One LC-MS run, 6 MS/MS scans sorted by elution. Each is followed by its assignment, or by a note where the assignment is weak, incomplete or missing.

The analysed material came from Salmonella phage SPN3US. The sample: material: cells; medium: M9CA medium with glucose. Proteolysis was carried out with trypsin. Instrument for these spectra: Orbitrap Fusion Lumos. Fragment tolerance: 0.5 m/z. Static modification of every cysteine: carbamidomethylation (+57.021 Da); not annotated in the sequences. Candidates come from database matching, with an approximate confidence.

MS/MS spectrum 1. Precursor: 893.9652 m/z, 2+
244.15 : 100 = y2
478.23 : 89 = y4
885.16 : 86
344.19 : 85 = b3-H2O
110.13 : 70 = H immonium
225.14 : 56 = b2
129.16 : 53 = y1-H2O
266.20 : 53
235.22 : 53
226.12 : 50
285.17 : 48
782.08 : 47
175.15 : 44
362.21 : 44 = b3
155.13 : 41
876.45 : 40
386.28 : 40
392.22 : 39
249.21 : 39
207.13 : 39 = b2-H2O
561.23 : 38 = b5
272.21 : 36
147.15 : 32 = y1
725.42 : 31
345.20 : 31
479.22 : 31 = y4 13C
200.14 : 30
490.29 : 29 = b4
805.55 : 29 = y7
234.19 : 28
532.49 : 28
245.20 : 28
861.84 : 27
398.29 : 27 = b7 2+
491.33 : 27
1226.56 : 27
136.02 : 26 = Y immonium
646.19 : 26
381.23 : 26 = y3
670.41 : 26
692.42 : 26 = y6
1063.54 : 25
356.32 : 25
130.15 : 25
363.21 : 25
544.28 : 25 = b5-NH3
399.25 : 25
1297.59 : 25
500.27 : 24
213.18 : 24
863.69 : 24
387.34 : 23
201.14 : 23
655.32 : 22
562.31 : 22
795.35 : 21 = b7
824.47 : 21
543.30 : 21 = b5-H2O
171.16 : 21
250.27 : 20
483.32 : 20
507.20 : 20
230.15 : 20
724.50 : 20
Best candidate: SHHQAYAWLLTPHPK as its M+1 isotope
Certainty: near certain, 99%
Not ruled out: none

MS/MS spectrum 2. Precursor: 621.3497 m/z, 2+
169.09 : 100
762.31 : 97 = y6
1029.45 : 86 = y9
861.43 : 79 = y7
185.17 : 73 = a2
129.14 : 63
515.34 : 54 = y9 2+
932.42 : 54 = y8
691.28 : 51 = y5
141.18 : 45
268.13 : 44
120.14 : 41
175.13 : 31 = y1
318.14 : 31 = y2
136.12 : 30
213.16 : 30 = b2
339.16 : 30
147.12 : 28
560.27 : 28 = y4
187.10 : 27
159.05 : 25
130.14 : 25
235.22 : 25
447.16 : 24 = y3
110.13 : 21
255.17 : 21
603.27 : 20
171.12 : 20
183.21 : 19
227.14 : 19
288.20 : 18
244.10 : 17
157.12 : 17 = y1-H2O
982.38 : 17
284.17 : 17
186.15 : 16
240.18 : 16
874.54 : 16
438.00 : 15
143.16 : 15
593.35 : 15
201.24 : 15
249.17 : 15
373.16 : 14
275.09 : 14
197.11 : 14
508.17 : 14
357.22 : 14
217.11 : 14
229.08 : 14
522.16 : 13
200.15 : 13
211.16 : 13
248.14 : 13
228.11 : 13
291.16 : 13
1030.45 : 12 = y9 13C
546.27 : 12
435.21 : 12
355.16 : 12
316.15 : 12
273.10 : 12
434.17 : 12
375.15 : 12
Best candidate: VLPAVAMLEE[+14.0157]R
Certainty: likely, 80%
Not ruled out: VLPAVAMLE[+14.0157]ER (long shot, 5%)
Too few site-determining ions to place the modification firmly.

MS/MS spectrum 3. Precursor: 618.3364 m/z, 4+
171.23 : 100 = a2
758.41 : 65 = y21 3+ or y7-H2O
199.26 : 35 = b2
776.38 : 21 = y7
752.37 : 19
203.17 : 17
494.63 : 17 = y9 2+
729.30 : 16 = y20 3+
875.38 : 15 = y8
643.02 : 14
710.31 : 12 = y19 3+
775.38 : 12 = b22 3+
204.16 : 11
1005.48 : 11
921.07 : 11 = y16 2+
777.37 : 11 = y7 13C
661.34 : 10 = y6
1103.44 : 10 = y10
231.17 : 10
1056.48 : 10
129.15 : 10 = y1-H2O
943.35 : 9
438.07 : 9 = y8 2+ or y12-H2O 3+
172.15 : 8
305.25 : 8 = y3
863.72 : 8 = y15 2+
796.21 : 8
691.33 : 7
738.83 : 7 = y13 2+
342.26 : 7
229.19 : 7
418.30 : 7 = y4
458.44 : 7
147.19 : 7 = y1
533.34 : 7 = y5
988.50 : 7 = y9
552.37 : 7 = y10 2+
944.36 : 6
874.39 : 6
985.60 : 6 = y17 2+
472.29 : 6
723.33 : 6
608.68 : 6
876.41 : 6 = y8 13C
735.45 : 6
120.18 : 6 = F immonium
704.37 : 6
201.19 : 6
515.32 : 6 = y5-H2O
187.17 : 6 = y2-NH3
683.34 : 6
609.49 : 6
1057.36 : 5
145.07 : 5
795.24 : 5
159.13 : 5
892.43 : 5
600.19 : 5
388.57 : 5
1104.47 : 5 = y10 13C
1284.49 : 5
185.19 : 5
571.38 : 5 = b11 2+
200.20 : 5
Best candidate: VVSGGTENHLFLLDLVDKN[+0.9840]LTGK
Certainty: near certain, 98%
Not ruled out: none

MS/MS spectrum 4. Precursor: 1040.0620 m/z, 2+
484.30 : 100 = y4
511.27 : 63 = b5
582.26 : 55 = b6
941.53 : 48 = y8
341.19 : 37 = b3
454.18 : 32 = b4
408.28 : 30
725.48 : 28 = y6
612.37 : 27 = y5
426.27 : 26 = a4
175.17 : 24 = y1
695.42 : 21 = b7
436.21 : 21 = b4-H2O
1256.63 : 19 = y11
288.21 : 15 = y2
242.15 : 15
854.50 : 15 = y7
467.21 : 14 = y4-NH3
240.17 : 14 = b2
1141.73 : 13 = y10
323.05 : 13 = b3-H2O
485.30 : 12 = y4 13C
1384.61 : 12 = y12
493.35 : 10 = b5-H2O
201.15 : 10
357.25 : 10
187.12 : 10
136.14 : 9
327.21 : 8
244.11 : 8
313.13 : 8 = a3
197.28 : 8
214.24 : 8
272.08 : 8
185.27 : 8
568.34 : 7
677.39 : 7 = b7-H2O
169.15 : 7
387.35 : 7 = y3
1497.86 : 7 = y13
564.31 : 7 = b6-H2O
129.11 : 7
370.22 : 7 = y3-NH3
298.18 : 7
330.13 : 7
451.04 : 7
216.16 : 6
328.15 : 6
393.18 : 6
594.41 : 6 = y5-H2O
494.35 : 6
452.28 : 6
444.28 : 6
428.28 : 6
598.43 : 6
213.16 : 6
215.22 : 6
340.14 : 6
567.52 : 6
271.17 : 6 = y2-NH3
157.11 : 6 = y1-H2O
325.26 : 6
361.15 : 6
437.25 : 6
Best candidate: QQ[-17.0265]TIGALQDTVSELQPVLR
Certainty: toss-up, 50%
Not ruled out: Q[-17.0265]QTIGALQDTVSELQPVLR (long shot, 20%)
Too few site-determining ions to place the modification firmly.

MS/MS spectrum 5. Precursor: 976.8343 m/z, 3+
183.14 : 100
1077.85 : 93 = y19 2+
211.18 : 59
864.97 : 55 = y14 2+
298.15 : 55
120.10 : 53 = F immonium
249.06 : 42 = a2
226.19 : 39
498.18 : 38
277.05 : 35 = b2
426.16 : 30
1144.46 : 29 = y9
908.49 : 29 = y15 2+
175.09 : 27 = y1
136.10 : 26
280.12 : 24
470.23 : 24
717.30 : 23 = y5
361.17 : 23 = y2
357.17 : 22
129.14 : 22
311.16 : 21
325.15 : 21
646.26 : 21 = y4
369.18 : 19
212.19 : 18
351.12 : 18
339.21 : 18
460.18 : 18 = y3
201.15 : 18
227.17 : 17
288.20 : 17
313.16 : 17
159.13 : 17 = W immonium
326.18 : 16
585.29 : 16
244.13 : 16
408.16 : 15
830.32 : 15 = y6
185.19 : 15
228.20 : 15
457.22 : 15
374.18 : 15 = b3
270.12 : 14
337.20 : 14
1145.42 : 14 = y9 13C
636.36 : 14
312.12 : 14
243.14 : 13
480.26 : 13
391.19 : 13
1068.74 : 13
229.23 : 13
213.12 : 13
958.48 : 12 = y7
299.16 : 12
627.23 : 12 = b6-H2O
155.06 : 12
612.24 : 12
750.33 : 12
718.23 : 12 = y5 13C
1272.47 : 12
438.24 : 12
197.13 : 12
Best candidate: FEPLSAEPGALSPLMDKGEQLAWVWR as its M+1 isotope
Certainty: near certain, 99%
Not ruled out: none

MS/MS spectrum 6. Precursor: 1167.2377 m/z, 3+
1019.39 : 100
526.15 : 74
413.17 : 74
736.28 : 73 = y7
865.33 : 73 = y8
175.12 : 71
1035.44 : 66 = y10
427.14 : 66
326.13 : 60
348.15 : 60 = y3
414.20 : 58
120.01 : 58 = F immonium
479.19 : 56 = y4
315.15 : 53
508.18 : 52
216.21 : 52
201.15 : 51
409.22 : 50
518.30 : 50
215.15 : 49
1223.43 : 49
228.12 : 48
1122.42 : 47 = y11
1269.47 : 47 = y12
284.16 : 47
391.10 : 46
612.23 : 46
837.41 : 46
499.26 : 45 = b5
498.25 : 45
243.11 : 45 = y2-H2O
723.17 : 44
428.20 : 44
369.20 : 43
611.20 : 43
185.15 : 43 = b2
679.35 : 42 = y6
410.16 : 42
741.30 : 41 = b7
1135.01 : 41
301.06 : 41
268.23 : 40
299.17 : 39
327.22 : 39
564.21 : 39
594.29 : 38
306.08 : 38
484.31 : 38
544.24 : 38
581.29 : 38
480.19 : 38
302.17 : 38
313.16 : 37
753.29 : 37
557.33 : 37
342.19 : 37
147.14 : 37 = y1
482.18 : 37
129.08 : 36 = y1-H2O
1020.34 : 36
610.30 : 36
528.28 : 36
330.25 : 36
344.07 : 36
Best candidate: AITVNLELQQSSQSQVDSSTIFSGIEGAEMSNK as its M+1 isotope
Certainty: very likely, 90%
Not ruled out: none